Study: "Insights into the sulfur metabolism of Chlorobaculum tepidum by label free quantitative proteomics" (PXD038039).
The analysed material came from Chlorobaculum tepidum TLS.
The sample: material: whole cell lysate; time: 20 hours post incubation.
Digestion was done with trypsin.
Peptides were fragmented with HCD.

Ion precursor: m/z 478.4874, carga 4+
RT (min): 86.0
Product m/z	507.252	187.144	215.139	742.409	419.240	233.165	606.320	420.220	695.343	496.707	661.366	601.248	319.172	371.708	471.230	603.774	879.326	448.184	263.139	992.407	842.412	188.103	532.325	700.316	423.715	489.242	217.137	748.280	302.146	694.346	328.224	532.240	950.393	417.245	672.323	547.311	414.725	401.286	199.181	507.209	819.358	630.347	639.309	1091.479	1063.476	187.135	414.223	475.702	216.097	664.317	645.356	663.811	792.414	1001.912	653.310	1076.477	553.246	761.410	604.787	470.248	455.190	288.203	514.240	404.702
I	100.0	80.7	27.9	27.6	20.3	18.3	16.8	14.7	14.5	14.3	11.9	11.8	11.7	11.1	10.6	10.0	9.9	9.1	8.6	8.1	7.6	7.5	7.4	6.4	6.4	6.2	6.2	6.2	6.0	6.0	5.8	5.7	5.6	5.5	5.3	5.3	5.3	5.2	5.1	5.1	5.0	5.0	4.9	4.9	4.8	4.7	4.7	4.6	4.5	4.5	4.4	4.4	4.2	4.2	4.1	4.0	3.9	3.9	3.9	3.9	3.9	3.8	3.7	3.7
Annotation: [(319.172, "y3 +SGR"), (420.220, "y4 +T"), (507.252, "y5 +S"), (606.320, "y6 +V"), (604.787, "y11++"), (215.139, "b2 +TL"), (328.224, "b3 +L"), (489.242, "b8++"), (603.774, "b10++ +DN"), (653.310, "b11++ +V"), (302.146, "y3-NH3"), (187.144, "a2"), (601.248, "PHHDN internal"), (700.316, "PHHDNV internal")]
Top hit: TLLMM[Oxidation]PHHDNVVSTSGR (prob. 55%); alternatively TLLM[Oxidation]MPHHDNVVSTSGR (prob. 40%)
These differ only in where the modification sits.
Protein's organism: Chlorobaculum tepidum | Neutral mass: 1909.920 Da